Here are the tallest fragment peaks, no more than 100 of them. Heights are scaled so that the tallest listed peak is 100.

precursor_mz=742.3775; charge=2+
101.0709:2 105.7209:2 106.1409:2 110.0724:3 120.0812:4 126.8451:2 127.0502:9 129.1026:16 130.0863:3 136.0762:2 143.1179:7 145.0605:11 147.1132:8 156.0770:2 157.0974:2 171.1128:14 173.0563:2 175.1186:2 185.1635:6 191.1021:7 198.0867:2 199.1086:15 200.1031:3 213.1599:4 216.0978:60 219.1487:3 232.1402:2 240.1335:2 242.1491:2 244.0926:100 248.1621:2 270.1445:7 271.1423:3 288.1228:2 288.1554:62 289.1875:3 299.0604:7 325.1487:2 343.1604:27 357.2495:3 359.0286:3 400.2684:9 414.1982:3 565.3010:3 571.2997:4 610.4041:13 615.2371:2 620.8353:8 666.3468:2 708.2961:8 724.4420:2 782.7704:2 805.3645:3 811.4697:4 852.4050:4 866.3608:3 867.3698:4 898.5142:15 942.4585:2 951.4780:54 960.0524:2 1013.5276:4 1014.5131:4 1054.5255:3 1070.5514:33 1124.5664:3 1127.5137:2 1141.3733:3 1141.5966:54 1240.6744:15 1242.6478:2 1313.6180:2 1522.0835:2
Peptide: (cam)-DAVAGDSSNPRPLK
Reliability: favoured
Could also be: D(cam)AVAGDSSNPRPLK - outside chance
From protein: Uncharacterized protein (D9Q98_002316, A0A9D4TW54)
Residues: 46-59
Species: Chlorella vulgaris
Peak labels, assuming the first:
147.1132	y1
357.2495	y3
610.4041	y5
724.4420	y6
811.4697	y7
898.5142	y8
1013.5276	y9
1070.5514	y10
1141.5966	y11
571.2997	y11^2
1240.6744	y12
620.8353	y12^2
173.0563	b1
244.0926	b2
343.1604	b3
414.1982	b4
1127.5137	b11
129.1026	y1-18
130.0863	y1-17
1124.5664	y11-17
325.1487	b3-18
145.0605	a1
216.0978	a2
143.1179	int(AV-28)
171.1128	int(AV)
242.1491	int(AVA)

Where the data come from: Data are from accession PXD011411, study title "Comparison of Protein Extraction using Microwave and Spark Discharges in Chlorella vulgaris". Sample from Chlorella vulgaris. Conditions of this sample: material: whole cells; treatment: spark discharge; extract: pellet; time: directly processed. Protease used: trypsin. Fragmentation by HCD; spectra measured on Q Exactive.